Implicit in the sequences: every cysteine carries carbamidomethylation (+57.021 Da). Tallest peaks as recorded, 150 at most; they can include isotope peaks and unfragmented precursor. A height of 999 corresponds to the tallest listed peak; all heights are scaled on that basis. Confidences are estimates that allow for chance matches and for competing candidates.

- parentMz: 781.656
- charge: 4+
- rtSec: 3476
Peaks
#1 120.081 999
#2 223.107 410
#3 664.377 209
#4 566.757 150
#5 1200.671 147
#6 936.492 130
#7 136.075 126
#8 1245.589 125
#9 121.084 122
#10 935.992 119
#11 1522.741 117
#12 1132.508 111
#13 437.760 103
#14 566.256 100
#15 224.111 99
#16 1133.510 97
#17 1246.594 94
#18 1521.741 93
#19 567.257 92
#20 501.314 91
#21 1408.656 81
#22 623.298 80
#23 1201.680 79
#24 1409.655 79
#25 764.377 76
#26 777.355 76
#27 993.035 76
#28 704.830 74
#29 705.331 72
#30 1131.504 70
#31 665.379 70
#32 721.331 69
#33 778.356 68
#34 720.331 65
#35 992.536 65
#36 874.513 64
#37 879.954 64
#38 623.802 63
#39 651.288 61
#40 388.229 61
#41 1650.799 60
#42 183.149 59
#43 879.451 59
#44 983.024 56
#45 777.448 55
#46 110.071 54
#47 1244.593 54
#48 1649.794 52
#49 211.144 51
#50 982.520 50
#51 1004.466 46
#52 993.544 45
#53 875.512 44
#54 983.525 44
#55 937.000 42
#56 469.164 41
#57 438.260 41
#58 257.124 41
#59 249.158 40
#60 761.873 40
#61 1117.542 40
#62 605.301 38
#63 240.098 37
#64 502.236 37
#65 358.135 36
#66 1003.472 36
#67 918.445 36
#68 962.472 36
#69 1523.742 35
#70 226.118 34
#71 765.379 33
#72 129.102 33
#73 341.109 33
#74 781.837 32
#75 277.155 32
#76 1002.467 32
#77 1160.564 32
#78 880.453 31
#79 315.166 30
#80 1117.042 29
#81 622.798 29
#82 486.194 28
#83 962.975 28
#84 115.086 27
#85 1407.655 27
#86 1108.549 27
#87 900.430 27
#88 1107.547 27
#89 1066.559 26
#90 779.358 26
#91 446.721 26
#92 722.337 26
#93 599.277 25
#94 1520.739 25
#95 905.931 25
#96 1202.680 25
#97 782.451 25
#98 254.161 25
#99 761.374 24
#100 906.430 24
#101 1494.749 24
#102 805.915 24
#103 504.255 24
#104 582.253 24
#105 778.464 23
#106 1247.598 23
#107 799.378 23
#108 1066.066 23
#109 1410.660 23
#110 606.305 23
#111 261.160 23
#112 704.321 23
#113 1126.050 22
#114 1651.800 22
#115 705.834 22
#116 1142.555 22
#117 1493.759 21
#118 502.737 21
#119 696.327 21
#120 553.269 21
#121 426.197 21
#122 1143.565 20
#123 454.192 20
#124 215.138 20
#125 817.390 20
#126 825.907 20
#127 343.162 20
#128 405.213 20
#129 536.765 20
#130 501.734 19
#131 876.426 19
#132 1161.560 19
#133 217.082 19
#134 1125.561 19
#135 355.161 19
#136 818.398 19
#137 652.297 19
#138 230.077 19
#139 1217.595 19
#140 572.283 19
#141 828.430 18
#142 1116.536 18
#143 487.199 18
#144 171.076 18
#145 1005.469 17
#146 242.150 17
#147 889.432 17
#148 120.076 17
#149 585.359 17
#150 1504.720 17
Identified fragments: [(388.229, "y3 +VNR"), (501.314, "y4 +I"), (664.377, "y5 +Y"), (874.513, "y7 +PL"), (437.760, "y7²⁺"), (1200.671, "y11"), (982.520, "y18²⁺"), (217.082, "b2 +ES"), (817.390, "b7"), (918.445, "b8 +T"), (1160.564, "b10 +LE"), (905.931, "b16²⁺"), (962.472, "b17²⁺ +I"), (1125.561, "b21²⁺"), (799.378, "b7-H2O"), (900.430, "b8-H2O"), (1142.555, "b10-H2O"), (1116.536, "b21-H2O²⁺"), (1117.042, "b21-NH3²⁺"), (226.118, "PAG internal"), (651.288, "PGDMIH internal"), (110.071, "imm(H)"), (136.075, "imm(Y)"), (438.260, "y7²⁺ 13C"), (652.297, "PGDMIH internal 13C"), (665.379, "y5 13C"), (818.398, "b7 13C"), (875.512, "y7 13C"), (906.430, "b16²⁺ 13C"), (962.975, "b17²⁺ 13C"), (983.024, "y18²⁺ 13C"), (983.525, "y18²⁺ 13C2"), (1117.542, "b21-NH3²⁺ 13C"), (1143.565, "b10-H2O 13C"), (1161.560, "b10 13C"), (1201.680, "y11 13C"), (1202.680, "y11 13C2")]
Suggested sequence: ESETEKITLEPGDMIHIPAGTPLYIVNR
Match confidence: 90%
Modified residues: none
Formula: C138H223N35O45S
Bond coverage: 10 of 27
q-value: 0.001
Precursor neutral mass: 3122.595 Da
Residues whose order the peaks leave open: E1-S2, E3-I7, L9-E10, P11-H16, P18-T21, P22-L23, V26-R28

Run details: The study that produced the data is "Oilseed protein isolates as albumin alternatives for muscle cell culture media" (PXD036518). Recorded for this sample: organism: Glycine max; material: soybean protein isolate; extract: alkaline extraction, acid precipitation, soluble at pH 7.2, ultrafiltration 3 kDa. The proteins were cleaved with trypsin. For these measurements the instrument was Orbitrap Exploris 480 and fragmentation was done by HCD.